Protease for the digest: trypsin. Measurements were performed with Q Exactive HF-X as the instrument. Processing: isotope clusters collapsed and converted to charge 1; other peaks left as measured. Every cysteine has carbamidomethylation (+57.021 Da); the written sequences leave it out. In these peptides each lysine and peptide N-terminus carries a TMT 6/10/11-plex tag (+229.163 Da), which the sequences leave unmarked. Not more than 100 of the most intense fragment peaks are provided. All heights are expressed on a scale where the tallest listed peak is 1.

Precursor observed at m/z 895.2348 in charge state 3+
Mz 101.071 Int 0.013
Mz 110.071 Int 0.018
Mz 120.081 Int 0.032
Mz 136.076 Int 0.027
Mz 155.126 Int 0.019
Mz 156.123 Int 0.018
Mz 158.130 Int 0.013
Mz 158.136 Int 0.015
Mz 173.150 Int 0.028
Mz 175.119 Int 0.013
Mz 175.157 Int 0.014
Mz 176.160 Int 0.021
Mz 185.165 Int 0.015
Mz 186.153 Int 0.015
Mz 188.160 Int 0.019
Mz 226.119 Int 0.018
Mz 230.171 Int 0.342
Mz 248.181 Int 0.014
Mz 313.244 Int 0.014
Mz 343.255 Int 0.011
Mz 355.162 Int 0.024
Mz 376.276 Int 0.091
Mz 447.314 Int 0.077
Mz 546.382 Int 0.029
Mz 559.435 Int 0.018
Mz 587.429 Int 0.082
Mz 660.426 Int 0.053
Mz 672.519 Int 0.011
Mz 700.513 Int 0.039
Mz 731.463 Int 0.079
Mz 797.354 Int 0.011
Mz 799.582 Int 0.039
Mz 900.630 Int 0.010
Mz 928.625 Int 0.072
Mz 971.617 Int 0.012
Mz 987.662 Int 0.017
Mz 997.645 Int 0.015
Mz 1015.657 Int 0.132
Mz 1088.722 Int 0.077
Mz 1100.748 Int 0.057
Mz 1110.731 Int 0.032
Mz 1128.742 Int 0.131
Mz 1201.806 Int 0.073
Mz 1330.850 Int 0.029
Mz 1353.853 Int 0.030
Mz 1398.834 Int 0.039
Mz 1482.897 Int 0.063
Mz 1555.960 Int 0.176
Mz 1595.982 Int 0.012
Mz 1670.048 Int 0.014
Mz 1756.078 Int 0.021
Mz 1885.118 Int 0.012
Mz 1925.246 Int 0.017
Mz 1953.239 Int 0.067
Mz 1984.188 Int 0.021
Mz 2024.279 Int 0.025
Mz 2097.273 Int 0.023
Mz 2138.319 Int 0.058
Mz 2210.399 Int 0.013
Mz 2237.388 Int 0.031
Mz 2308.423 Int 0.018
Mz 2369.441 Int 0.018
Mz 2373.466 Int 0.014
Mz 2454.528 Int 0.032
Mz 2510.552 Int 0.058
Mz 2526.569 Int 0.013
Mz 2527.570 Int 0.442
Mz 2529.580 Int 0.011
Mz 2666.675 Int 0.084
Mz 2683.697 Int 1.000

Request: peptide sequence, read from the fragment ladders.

For the precursor at m/z 895.2348 in charge state 3+, the neutral mass is 2682.683 Da.

y series (read from the C-terminus; start 19.018, water plus a proton):
y1 376.276: +357.258 = K(+229.16)
y2 447.314: +71.038 = A
y3 546.382: +99.068 = V
y4 660.426: +114.044 = N
y5 731.463: +71.037 = A
y6 1088.722: +357.259 = K(+229.16)
y7 1201.806: +113.084 = L/I
y8 1330.850: +129.044 = E
y10 1555.960: +225.110 = possibly P + Q (order not shown)
y12 1756.078: +200.118 = possibly L/I + S, or T + V (order not shown)
y13 1885.118: +129.040 = E
y14 1984.188: +99.070 = V
y15 2097.273: +113.085 = L/I
Delta (MH+ - last y): 586.42 = K(+229.16) with the terminal +229.16

The b series goes from the N-terminus, and its starting value is a proton (1.007):
b1 587.429: +586.422 = K(+229.16) with the terminal +229.16
b2 700.513: +113.084 = L/I
b3 799.582: +99.069 = V
b4 928.625: +129.043 = E
b5 1015.657: +87.032 = S
b6 1128.742: +113.085 = L/I
b8 1353.853: +225.111 = possibly P + Q (order not shown)
b9 1482.897: +129.044 = E
b10 1595.982: +113.085 = L/I
b11 1953.239: +357.257 = K(+229.16)
b12 2024.279: +71.040 = A
b13 2138.319: +114.040 = N
b14 2237.388: +99.069 = V
b15 2308.423: +71.035 = A
(MH+ - H2O) less the final b ion: 357.26 = K(+229.16)

These steps get as far as KLVESL<gap 225.111>ELKANVAK, leaving the gaps open. Any L could be I.

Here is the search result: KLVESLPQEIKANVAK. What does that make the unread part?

The gap of 225.111 is PQ, calculated 225.111.
Whole peptide: calculated 2682.682 Da, measured 2682.683.

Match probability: 99%
Peak identities: 376.276 -> y1+, 447.314 -> y2+, 546.382 -> y3+, 660.426 -> y4+, 731.463 -> y5+, 1088.722 -> y6+, 1201.806 -> y7+, 1330.850 -> y8+, 1555.960 -> y10+, 1756.078 -> y12+, 1885.118 -> y13+, 1984.188 -> y14+, 2097.273 -> y15+, 587.429 -> b1+, 700.513 -> b2+, 799.582 -> b3+, 928.625 -> b4+, 1015.657 -> b5+, 1128.742 -> b6+, 1353.853 -> b8+, 1482.897 -> b9+, 1595.982 -> b10+, 1953.239 -> b11+, 2024.279 -> b12+, 2138.319 -> b13+, 2237.388 -> b14+, 2308.423 -> b15+, 997.645 -> b5-H2O+, 1110.731 -> b6-H2O+, 559.435 -> a1+, 672.519 -> a2+, 900.630 -> a4+, 987.662 -> a5+, 1100.748 -> a6+, 1925.246 -> a11+, 2683.697 -> prec+, 355.162 -> PQE internal, 101.071 -> Q immonium, 230.171 -> intact tag